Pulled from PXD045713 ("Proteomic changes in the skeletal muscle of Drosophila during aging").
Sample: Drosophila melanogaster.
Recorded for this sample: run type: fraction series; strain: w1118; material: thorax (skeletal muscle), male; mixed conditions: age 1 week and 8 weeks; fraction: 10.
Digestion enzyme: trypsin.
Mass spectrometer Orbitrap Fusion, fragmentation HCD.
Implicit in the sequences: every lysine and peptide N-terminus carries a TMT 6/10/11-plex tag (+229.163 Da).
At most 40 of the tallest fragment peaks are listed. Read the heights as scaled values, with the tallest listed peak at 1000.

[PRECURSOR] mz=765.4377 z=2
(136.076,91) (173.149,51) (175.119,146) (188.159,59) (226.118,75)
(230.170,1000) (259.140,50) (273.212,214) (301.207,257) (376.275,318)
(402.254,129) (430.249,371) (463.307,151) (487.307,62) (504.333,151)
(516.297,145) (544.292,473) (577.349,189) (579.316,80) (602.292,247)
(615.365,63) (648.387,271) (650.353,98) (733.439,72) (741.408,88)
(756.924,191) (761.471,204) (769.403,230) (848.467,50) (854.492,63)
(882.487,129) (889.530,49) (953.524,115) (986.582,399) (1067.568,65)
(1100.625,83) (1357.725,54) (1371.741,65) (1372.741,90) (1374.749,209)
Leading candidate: AENPQLANSK
ID confidence: very strong
Chemical formula: C60[13C]8H114N16[15N]2O21
Theoretical neutral mass: 1528.8615 Da
Precursor error: -0.4 ppm
Matched intensity: 76%
Bond coverage: 9 of 9
Fragment ions: 226.118 int PQ, 230.170 intact tag, 273.212 a1, 301.207 b1, 376.275 y1, 402.254 a2, 430.249 b2, 463.307 y2, 516.297 a3, 544.292 b3, 577.349 y3, 648.387 y4, 741.408 a5, 756.924 p-NH3++, 761.471 y5, 769.403 b5, 854.492 a6, 882.487 b6, 889.530 y6, 953.524 b7, 986.582 y7, 1067.568 b8, 1100.625 y8